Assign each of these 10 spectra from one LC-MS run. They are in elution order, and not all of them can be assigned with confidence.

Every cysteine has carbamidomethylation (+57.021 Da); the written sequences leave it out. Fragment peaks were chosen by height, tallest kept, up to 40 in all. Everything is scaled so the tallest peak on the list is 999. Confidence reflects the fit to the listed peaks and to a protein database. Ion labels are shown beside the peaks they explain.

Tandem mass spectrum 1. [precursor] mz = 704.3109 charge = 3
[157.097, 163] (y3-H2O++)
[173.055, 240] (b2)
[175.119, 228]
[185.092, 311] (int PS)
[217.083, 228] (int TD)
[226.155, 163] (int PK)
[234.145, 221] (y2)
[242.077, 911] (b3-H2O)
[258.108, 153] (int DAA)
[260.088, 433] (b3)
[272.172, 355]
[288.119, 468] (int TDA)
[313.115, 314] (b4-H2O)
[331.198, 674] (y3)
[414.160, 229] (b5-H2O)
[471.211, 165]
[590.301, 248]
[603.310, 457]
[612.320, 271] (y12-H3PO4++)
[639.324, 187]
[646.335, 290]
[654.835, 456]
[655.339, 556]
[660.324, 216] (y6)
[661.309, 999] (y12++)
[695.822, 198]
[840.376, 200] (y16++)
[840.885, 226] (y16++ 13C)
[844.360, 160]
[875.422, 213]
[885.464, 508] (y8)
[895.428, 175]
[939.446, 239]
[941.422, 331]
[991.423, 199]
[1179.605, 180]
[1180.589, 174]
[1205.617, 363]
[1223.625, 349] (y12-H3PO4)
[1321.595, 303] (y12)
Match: DGSATTDAAPATS[+79.9663]PKAEEPSK (likely); else DGSATTDAAPAT[+79.9663]SPKAEEPSK (unlikely)
The fragments leave the site open.
Neutral mass: 2109.911 Da

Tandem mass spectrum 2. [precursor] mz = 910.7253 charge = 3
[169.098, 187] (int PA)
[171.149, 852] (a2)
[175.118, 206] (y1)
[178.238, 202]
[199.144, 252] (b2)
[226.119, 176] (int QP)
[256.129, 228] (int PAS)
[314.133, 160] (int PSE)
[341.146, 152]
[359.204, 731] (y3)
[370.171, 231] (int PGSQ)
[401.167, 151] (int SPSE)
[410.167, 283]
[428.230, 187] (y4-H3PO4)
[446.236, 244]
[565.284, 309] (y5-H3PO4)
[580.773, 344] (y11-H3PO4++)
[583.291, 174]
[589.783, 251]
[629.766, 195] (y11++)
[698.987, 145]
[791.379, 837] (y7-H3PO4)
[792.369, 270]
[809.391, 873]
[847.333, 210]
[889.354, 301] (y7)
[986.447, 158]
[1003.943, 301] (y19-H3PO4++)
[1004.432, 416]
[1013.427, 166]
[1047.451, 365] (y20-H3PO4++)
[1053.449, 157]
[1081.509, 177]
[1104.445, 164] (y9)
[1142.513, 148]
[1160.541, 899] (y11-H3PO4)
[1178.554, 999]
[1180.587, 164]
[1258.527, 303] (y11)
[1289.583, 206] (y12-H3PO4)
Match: VVNGPASPSESTSEEPGSQPEHS[+79.9663]PSR isolated at M+1 (possible); else VVN[+0.9840]GPASPSES[+79.9663]TSEEPGSQPEHSPSR (unlikely); else VVNGPASPSESTSEEPGS[+79.9663]QPEHSPSR isolated at M+1 (unlikely)
Neutral mass: 2729.154 Da (M+1 peak)

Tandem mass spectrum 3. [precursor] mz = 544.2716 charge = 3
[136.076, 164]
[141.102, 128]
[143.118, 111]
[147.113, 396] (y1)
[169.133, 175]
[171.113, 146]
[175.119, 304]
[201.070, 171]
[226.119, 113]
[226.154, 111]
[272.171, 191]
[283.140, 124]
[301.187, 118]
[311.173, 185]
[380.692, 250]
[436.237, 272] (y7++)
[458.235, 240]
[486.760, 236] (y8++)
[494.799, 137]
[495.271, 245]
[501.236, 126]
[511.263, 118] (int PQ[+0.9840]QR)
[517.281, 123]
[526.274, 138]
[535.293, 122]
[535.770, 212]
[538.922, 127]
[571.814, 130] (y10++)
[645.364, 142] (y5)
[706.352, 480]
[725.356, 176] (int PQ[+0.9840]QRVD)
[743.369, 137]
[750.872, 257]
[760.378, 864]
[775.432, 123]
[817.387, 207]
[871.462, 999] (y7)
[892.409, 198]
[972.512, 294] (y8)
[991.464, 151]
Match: MNQDGLTPQ[+0.9840]QRVDK (possible); else MNQDGLTPQQ[+0.9840]RVDK (unlikely)
The fragments leave the site open.
Neutral mass: 1629.793 Da

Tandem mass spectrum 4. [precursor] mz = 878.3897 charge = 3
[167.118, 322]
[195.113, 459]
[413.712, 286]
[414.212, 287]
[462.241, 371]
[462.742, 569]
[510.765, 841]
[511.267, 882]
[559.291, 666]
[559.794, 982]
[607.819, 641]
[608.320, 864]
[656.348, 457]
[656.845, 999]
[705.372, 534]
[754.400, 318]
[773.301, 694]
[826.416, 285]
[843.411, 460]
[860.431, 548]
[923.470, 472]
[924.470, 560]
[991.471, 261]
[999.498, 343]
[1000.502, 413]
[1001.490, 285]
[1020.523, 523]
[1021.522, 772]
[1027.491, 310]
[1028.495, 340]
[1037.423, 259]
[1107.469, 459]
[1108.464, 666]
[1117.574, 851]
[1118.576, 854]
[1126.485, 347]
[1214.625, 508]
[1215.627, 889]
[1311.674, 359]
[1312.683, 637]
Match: not identified
Neutral mass: 2632.147 Da

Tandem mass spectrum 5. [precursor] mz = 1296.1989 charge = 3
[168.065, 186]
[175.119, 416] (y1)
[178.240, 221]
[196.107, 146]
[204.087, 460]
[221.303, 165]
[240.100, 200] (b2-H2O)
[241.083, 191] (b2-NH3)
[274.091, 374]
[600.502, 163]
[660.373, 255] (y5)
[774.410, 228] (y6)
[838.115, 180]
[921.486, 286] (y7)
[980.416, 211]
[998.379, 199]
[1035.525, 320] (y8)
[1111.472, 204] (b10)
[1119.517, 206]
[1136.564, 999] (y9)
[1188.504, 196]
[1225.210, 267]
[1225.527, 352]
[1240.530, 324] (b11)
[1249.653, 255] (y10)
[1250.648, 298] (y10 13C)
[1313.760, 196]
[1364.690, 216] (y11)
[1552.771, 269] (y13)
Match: EQTGQMADHLEGLS[+79.9663]S[+79.9663]DDEETSTDITNFNLEKDR isolated at M+1 (unlikely); else EQTGQMADHLEGLSS[+79.9663]DDEET[+79.9663]STDITNFNLEKDR isolated at M+1 (unlikely); else EQTGQMADHLEGLS[+79.9663]SDDEET[+79.9663]STDITNFNLEKDR isolated at M+1 (unlikely)
The fragments leave the site open.
Neutral mass: 3885.575 Da (M+1 peak)

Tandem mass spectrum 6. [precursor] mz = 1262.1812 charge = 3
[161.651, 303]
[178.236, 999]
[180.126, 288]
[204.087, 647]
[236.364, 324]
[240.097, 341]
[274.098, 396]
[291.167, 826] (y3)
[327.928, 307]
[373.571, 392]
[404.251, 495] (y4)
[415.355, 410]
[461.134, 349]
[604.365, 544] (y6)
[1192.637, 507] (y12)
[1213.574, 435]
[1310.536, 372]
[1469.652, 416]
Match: SADECDGGST[+79.9663]PRPPEDS[+79.9663]LSGDSDVDTASTISLLSGK isolated at M+1 (unlikely); else SADECDGGST[+79.9663]PRPPEDSLS[+79.9663]GDSDVDTASTISLLSGK isolated at M+1 (unlikely); else SADECDGGST[+79.9663]PRPPEDSLSGDS[+79.9663]DVDTASTISLLSGK isolated at M+1 (unlikely); else SADECDGGS[+79.9663]T[+79.9663]PRPPEDSLSGDSDVDTASTISLLSGK isolated at M+1 (unlikely)
The fragments leave the site open.
Neutral mass: 3783.522 Da (M+1 peak)

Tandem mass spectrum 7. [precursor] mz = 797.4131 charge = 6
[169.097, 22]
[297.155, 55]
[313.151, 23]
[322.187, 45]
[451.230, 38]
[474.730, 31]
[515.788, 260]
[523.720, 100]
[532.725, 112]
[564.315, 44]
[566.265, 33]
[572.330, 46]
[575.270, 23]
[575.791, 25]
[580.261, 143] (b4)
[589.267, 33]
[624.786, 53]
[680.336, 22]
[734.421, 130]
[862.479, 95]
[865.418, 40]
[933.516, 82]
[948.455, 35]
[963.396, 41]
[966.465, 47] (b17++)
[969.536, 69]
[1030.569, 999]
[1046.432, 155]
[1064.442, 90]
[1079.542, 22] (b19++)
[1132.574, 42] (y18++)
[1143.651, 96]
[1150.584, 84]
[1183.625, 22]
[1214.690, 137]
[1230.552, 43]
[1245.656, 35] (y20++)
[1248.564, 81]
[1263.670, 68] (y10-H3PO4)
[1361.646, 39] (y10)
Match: QHWQFATSGAAVCINFIIIMLLNLAYEKIAYLLT[+79.9663]NLEYPR isolated at M+1 (unlikely); else QHWQFATSGAAVCINFIIIMLLNLAYEKIAYLLTNLEY[+79.9663]PR isolated at M+1 (unlikely); else QHWQFATSGAAVCINFIIIMLLNLAYEKIAY[+79.9663]LLTNLEYPR isolated at M+1 (unlikely)
The fragments leave the site open.
Neutral mass: 4778.435 Da (M+1 peak)

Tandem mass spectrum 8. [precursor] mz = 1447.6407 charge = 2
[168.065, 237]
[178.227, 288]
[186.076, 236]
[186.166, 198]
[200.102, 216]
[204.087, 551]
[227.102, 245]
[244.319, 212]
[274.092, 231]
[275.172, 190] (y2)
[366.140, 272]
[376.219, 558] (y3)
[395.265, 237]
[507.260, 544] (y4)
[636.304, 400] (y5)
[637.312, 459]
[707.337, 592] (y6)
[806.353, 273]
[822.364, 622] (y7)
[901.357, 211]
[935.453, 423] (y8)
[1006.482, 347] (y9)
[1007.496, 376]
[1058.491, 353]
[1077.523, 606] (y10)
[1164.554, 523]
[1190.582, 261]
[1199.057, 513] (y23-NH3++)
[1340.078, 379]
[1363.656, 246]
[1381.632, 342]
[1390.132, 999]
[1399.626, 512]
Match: S[+79.9663]EPSSPDHGSSAIEQDLAALDAEMTQK (unlikely); else SEPS[+79.9663]SPDHGSSAIEQDLAALDAEMTQK (unlikely); else SEPSS[+79.9663]PDHGSSAIEQDLAALDAEMTQK (unlikely); else SEPSSPDHGSS[+79.9663]AIEQDLAALDAEMTQK (unlikely)
The fragments leave the site open.
Neutral mass: 2893.267 Da

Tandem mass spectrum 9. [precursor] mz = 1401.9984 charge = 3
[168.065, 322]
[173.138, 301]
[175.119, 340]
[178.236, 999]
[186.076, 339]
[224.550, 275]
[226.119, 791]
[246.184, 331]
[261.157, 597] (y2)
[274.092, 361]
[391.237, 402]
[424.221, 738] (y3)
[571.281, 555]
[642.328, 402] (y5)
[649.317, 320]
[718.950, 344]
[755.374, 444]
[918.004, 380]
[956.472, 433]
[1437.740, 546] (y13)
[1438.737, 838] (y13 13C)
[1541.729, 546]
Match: TWAVSSVDTVLS[+79.9663]PTSPGNLPQPESFSPPSSISNIAFYNK isolated at M+2 (unlikely); else TWAVS[+79.9663]SVDTVLSPTSPGNLPQPESFSPPSSISNIAFYNK isolated at M+2 (unlikely); else TWAVSSVDTVLSPTS[+79.9663]PGNLPQPESFSPPSSISNIAFYNK isolated at M+2 (unlikely); else TWAVSSVDT[+79.9663]VLSPTSPGNLPQPESFSPPSSISNIAFYNK isolated at M+2 (unlikely)
The fragments leave the site open.
Neutral mass: 4202.973 Da (M+2 peak)

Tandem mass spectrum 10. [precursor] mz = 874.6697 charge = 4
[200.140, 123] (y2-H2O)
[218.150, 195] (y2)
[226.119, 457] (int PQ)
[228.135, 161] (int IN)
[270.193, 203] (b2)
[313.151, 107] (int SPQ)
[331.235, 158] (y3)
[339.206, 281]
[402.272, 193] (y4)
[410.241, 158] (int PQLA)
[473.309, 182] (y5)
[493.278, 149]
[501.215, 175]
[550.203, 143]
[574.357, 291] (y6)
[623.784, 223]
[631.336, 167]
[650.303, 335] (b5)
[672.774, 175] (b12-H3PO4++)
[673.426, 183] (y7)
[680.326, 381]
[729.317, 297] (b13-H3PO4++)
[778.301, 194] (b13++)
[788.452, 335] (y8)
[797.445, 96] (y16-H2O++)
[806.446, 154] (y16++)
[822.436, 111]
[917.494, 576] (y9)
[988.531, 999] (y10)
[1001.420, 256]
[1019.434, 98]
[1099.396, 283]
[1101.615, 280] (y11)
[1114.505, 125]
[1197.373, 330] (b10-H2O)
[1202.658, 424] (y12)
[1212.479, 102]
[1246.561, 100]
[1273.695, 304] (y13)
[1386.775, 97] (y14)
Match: RLS[+79.9663]NVS[+79.9663]SS[+79.9663]GSINLLESPQLATLAEDVTAALAK (unlikely); else RLS[+79.9663]NVS[+79.9663]S[+79.9663]SGSINLLESPQLATLAEDVTAALAK (unlikely); else RLS[+79.9663]NVSS[+79.9663]S[+79.9663]GSINLLESPQLATLAEDVTAALAK (unlikely); else RLS[+79.9663]NVS[+79.9663]SSGS[+79.9663]INLLESPQLATLAEDVTAALAK (unlikely)
The fragments leave the site open.
Neutral mass: 3494.650 Da

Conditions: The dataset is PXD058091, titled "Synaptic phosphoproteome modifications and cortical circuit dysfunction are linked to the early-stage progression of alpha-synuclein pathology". The sample comes from Mus musculus. Sample details: strain: C57; material: sensorimotor cortex homogenate; treatment: monomeric alpha-synuclein (control); time: 3 months post-injection; extract: phosphopeptide enrichment (PolyMAC). The proteins underwent trypsin digestion. Spectra were recorded on Orbitrap Fusion Lumos using HCD fragmentation.